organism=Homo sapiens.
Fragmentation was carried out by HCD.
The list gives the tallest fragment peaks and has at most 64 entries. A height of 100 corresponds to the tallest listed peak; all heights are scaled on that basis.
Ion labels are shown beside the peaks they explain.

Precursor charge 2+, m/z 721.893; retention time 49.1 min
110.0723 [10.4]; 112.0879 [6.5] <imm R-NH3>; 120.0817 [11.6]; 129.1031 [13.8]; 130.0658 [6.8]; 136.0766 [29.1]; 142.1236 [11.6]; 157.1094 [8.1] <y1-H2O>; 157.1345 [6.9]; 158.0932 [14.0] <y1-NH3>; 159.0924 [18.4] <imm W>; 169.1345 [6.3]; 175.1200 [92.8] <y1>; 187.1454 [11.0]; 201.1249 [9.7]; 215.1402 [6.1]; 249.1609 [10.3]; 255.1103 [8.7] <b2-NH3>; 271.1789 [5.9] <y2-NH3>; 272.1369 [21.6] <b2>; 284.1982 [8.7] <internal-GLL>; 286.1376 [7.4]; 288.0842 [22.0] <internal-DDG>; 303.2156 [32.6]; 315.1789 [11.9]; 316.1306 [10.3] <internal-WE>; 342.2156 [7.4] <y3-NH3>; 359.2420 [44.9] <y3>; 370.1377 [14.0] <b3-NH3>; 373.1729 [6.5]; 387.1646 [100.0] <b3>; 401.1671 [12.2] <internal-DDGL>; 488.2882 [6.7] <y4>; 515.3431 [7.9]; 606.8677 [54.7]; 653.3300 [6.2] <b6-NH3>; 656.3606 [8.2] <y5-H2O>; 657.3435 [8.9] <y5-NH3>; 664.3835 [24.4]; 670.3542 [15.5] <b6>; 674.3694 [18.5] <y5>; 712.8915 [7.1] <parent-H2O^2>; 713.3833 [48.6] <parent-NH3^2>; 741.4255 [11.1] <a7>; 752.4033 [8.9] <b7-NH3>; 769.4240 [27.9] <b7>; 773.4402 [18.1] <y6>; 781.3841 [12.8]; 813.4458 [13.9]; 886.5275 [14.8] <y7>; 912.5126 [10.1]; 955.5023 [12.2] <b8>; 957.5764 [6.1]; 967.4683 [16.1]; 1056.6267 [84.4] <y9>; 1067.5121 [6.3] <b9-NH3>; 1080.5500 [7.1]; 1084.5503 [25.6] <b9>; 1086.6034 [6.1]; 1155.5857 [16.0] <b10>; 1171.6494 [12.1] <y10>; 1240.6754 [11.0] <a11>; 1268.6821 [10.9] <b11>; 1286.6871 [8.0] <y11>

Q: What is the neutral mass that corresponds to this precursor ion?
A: Evaluating 2 × (m/z − 1.00728) gives 1441.771 Da.

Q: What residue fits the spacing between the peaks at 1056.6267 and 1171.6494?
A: Peak-to-peak difference 115.0227; matches aspartate (D), residue mass 115.0269.

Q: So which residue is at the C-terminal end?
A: That is arginine (R).

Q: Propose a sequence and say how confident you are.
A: RDDGLLVWEAIR
Certainty: very strong